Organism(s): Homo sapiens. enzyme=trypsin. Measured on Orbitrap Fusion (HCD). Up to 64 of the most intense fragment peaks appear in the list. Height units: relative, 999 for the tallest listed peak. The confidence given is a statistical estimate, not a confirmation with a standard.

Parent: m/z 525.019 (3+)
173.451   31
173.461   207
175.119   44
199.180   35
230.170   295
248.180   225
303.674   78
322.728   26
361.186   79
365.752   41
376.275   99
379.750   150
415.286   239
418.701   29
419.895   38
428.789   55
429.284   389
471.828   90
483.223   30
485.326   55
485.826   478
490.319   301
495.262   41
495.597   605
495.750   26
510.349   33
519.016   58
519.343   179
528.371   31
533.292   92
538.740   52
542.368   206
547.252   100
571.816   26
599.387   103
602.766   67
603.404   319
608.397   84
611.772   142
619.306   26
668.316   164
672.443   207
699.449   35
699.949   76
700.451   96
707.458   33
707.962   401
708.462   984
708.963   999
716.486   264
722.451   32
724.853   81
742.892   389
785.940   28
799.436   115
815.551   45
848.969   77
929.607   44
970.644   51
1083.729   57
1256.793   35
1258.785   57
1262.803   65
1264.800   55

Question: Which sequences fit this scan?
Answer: [TMT6plex]-GK[TMT6plex]NVLINK[TMT6plex]
Confidence: near certain

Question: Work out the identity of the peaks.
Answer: 485.826 -> b5^2+ | 429.284 -> b4^2+ | 603.404 -> y3 | 490.319 -> y2 | 230.170 -> tag ion | 716.486 -> y4 | 542.368 -> b6^2+ | 519.343 -> precursor-NH3^3+ | 379.750 -> b3^2+ | 599.387 -> b7^2+ | 376.275 -> y1 | 519.016 -> precursor-H2O^3+ | 1083.729 -> b6 | 970.644 -> b5 | 815.551 -> y5 | 322.728 -> b2^2+